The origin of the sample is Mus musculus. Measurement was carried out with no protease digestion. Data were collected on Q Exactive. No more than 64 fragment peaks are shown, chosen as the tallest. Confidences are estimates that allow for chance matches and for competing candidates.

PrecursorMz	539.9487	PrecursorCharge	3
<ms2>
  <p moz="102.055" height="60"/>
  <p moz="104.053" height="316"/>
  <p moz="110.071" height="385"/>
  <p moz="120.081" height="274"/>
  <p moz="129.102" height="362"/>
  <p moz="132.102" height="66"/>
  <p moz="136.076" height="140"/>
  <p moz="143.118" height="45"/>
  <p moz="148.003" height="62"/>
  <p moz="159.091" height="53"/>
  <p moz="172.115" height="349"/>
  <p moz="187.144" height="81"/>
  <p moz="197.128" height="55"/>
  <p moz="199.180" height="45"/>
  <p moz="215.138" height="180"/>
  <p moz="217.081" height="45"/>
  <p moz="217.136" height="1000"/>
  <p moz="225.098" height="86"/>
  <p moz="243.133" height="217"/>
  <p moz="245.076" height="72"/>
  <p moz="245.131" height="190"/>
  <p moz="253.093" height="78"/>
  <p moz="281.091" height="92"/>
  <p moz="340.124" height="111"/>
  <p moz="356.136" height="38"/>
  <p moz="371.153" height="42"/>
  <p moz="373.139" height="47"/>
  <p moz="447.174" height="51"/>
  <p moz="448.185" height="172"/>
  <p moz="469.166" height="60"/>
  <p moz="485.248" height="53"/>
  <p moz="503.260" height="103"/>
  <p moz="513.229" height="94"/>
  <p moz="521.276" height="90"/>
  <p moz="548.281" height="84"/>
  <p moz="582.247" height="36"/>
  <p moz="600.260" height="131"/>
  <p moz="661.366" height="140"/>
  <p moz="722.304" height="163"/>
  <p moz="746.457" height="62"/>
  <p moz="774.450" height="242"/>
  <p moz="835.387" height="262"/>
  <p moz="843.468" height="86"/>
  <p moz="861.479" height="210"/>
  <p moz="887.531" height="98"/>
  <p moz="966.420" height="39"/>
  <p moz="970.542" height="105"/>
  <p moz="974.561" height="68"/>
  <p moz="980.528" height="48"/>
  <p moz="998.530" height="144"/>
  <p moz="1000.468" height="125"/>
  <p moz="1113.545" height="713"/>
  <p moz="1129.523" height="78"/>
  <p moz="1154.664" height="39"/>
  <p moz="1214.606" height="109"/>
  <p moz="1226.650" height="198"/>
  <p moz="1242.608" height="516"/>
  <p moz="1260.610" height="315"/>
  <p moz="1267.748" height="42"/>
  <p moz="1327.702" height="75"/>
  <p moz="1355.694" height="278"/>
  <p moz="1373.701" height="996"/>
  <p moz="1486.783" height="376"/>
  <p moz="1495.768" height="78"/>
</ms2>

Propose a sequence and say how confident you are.
MIIYRDLISHDEL
ID confidence: secure, 99%

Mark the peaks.
E immonium 102.055
M immonium 104.053
H immonium 110.071
y1 132.102
Y immonium 136.076
int(DE-CO) 217.081
a2 217.136
int(SH) 225.098
y2-H2O 243.133
int(DE) 245.076
b2 245.131
int(HD) 253.093
int(SHD) 340.124
int(SHDE) 469.166
y4 513.229
b4 521.276
int(IYRD) 548.281
y5-H2O 582.247
y5 600.260
y10-H2O 1242.608
y10 1260.610
y11-H2O 1355.694
y11 1373.701
y12 1486.783